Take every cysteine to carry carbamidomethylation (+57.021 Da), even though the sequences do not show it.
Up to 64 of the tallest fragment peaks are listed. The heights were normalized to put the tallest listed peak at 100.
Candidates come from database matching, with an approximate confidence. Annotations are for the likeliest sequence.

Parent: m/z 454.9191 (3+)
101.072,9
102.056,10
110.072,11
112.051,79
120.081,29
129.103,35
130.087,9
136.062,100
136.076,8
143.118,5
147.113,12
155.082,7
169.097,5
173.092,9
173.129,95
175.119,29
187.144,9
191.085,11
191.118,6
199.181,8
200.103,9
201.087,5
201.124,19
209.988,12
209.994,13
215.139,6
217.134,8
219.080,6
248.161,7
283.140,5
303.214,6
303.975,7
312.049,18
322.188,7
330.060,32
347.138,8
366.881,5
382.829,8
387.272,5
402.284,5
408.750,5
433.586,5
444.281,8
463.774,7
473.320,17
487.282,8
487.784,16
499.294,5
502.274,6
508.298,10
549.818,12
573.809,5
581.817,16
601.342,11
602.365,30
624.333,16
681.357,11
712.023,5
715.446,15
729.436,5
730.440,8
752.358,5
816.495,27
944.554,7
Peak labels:
101.072  imm(Q)
102.056  imm(E)
173.129  a2
175.119  y1
201.124  b2
303.214  y2
347.138  int M[Oxidation]AQ
402.284  y3
408.750  y7++
433.586  p-CH4SO+++
463.774  y8-H2O++
473.320  y4
499.294  y9-H2O++
508.298  y9++
549.818  y10-CH4SO++
581.817  y10++
602.365  y5
715.446  y6
816.495  y7
944.554  y8
Proposed sequence: SLM[Oxidation]AQTLEAVKR - 0.99
Mods: oxidation on M3
Formula: C57H103N17O19S
Theoretical neutral mass: 1361.7337 Da
Mass error: +1.3 ppm
Bond coverage: 10 of 11
Protein: Small ribosomal subunit protein uS7m (Mrps7, Q80X85)
Taxon: Mus musculus
Precursor neutral mass: 1361.735 Da

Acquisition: The analysed material came from Mus musculus. Sample details: material: brain hemisphere dissociated cells; genotype: wild type (R6/2 littermate); treatment: UV cross-linked (254 nm); extract: oligo(dT) pull-down of RNA-bound peptides; method: Q Exactive HF, C18 nanoLC, DDA. Cleavage enzyme: trypsin. Fragmentation type: HCD.